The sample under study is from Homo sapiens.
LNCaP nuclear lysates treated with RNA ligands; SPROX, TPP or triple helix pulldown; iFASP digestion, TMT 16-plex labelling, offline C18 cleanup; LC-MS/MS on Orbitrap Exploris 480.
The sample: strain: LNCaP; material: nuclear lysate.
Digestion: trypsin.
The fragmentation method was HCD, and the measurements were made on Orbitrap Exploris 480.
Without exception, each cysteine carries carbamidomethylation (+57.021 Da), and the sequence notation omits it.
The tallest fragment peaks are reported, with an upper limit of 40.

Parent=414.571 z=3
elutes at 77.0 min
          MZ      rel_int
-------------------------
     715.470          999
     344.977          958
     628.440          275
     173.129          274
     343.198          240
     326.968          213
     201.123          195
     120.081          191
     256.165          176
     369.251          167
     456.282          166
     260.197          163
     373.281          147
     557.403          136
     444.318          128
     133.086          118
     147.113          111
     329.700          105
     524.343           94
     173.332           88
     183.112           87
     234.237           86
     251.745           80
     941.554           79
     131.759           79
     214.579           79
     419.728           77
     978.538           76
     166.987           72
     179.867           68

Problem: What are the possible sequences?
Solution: LSEEELPAILK
Est. probability: 0.99

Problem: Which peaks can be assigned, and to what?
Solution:
* 147.113 = y(1)
* 173.129 = a(2)
* 183.112 = b(2)-18
* 201.123 = b(2)
* 260.197 = y(2)
* 373.281 = y(3)
* 444.318 = y(4)
* 524.343 = y(5)-17

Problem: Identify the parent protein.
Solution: Bargin (BARGIN, Q6ZT62), residues 138 to 148; it is shared, with other genes numbering 1.

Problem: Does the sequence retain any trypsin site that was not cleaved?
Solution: There are none.

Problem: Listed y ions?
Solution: y1, y2, y3 and y4.